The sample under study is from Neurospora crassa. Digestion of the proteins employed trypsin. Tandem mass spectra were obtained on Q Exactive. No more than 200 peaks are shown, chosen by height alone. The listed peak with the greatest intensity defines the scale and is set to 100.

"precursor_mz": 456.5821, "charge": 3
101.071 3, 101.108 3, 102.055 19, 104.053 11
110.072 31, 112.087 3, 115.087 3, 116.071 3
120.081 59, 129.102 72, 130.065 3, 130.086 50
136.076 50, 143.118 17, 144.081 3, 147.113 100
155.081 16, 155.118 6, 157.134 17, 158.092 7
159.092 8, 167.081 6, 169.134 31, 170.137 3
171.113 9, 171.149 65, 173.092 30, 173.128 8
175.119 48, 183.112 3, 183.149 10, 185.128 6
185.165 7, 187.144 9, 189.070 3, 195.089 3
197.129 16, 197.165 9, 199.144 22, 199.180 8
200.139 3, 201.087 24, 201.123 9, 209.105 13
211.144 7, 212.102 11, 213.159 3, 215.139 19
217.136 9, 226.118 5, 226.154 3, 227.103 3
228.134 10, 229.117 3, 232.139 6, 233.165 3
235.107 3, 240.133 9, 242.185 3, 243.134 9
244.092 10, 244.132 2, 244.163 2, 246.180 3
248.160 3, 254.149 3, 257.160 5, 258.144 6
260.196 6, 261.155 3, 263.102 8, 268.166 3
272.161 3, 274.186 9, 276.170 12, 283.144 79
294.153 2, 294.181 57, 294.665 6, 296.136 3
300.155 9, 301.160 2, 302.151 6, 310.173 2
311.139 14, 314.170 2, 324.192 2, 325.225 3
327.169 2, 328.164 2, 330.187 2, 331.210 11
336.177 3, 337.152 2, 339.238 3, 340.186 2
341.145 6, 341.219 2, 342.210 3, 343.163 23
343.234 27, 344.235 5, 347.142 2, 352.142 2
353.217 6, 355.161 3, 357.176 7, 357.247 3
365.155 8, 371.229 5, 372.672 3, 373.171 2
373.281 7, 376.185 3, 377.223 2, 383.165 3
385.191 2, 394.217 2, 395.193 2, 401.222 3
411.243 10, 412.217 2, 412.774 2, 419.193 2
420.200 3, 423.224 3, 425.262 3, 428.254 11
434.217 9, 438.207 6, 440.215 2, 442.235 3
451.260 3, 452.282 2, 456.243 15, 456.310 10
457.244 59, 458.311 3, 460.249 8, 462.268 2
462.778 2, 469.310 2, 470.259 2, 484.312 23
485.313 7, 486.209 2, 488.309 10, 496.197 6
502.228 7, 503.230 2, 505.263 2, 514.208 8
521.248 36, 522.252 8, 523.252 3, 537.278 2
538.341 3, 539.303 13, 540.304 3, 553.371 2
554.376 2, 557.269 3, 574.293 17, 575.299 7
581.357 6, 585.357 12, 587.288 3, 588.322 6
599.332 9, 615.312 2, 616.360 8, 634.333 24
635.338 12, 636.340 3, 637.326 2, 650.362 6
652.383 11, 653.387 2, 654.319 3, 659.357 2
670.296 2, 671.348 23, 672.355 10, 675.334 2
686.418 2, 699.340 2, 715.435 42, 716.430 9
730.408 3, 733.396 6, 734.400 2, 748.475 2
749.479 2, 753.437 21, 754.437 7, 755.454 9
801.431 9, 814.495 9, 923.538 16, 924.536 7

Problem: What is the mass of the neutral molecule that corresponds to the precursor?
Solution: Using (m/z − 1.00728) × 3, the mass is 1366.724 Da.

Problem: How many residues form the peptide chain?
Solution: The peptide has 12 residues.

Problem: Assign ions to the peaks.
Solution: 101.071: immonium Q, 102.055: immonium E, 104.053: immonium M, 110.072: immonium H, 112.087: immonium R-NH3, 158.092: y_1-NH3, 173.092: a_2, 175.119: y_1, 201.087: b_2, 257.160: y_2-NH3, 274.186: y_2, 314.170: b_3, 377.223: y_6++, 394.217: y_3-NH3, 411.243: y_3, 462.268: y_8++, 502.228: b_5, 503.230: b_5 13C, 539.303: y_4, 540.304: y_4 13C, 588.322: b_11-H2O++, 615.312: b_6, 652.383: y_5, 653.387: y_5 13C, 753.437: y_6, 754.437: y_6 13C, 923.538: y_8, 924.536: y_8 13C

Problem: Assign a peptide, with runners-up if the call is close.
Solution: AELMGLTIQHVR (confidence 90%)

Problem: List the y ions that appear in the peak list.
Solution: y1, y2, y3, y4, y5, y6 and y8.